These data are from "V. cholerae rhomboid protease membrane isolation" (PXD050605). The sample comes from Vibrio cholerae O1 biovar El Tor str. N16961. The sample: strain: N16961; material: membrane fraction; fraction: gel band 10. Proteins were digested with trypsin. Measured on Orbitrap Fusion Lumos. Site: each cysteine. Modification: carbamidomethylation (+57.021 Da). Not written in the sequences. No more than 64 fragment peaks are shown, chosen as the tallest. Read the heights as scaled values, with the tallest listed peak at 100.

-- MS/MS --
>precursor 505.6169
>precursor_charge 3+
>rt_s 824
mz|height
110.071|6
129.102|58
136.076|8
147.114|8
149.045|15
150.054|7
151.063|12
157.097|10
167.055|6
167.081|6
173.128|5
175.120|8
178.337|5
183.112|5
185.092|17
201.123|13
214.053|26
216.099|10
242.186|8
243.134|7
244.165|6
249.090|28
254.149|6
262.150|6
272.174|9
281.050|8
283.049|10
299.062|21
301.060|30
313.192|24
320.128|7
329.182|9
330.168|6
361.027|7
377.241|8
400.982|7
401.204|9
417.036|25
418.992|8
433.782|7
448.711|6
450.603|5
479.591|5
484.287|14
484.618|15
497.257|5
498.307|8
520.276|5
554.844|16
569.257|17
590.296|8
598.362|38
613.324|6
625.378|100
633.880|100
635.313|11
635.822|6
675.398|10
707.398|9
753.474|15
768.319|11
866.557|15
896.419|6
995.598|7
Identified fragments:
175.120 → y(1) +R
272.174 → y(2) +P
625.378 → y(5) +PQK
313.192 → y(5)^2
753.474 → y(6) +K
377.241 → y(6)^2
866.557 → y(7) +L
433.782 → y(7)^2
995.598 → y(8) +E
498.307 → y(8)^2
554.844 → y(9)^2 +L
598.362 → y(10)^2 +S
633.880 → y(11)^2 +A
707.398 → y(12)^2 +M(ox)
249.090 → b(2) +TM(ox)
320.128 → b(3) +A
675.398 → y(12)-CH4SO^2
185.092 → b(2)-CH4SO
484.287 → p-CH4SO^3
173.128 → internal-SL-CO
183.112 → internal-SL-H2O
201.123 → internal-SL
242.186 → internal-LK
243.134 → internal-LE
330.168 → internal-SLE
401.204 → internal-ASLE
484.618 → p-CH4SO^3 13C
Candidate sequences:
1. TM(ox)ASLELKPQKPR (prob. 0.99)
Formula: C65H115N19O20S; Error: +0.1 ppm; Matched intensity: 55%; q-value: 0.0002; Taxon: Vibrio cholerae; Measured neutral mass: 1513.829 Da; Stretches of unproven order: P9-K11